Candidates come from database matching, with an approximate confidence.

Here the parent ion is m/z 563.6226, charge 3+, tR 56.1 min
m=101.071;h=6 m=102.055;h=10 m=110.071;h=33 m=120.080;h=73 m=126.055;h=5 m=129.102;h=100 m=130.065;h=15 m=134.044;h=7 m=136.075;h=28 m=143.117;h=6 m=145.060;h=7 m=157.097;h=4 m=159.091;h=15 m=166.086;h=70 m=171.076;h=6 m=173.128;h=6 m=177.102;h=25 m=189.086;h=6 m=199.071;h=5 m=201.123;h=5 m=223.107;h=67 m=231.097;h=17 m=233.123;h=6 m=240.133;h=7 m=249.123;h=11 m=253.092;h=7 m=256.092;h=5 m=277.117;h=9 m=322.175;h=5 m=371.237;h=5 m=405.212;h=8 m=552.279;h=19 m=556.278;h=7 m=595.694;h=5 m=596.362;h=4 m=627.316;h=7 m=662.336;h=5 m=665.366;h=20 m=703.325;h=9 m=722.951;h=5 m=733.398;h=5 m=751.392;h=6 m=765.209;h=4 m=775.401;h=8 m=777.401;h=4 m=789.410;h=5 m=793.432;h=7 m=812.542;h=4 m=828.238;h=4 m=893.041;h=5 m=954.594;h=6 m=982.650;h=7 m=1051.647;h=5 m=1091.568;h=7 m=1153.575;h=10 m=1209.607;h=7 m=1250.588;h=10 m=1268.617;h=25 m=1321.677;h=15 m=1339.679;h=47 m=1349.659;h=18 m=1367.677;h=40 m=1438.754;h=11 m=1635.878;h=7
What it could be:
- FEKFISDKDASVVGF | 0.99
Monoisotopic mass: 1687.8457 Da | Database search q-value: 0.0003 | Protein match: Protein disulfide-isomerase A3 (PDIA3, P38657) | Position in protein: 145-159 | Precursor neutral mass: 1687.846 Da
Marked peaks: immonium E 102.06, immonium F 120.08, VG-CO internal 129.10, VG internal 157.10, y1 166.09, IS-CO internal 173.13, IS internal 201.12, y2 223.11, a2 249.12, b2 277.12, y3 322.18, b3 405.21, b4 552.28, b5 665.37, b11 1268.62, a12 1339.68, b12-H2O 1349.66, b12 1367.68

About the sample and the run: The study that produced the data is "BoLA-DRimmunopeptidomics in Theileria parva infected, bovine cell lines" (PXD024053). Sample species: Bos taurus. Peptides analyzed as is, no protease digest.